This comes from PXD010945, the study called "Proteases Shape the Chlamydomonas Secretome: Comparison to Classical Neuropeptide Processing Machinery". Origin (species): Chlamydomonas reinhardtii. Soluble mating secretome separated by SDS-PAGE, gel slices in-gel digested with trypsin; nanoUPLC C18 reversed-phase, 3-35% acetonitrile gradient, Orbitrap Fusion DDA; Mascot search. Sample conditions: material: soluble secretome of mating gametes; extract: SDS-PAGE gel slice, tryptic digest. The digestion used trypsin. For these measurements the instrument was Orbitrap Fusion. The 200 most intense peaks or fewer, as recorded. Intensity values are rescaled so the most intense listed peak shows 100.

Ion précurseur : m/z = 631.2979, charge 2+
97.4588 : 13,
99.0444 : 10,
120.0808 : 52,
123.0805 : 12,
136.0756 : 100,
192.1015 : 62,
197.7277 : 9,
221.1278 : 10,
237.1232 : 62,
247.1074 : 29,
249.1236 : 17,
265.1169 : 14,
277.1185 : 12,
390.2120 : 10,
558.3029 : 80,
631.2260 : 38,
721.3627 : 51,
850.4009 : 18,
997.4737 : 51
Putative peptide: YTFEYPAGWK - 99%
Modified residues: none | Formula: C63H80N12O16 | Calculated mass: 1260.5815 Da | Error: -0.2 ppm | Taxon: Chlamydomonas reinhardtii | Neutral mass: 1260.581 Da | Residues the ladder does not order: Y1-T2, P6-A7, G8-K10
Interpreted peaks:
ion	m/z
y3	390.2120
y5	558.3029
y6	721.3627
y7	850.4009
y8	997.4737
b2	265.1169
b2-18	247.1074
a2	237.1232
int TF-28	221.1278
int TF	249.1236
int FE	277.1185
imm. F	120.0808
imm. Y	136.0756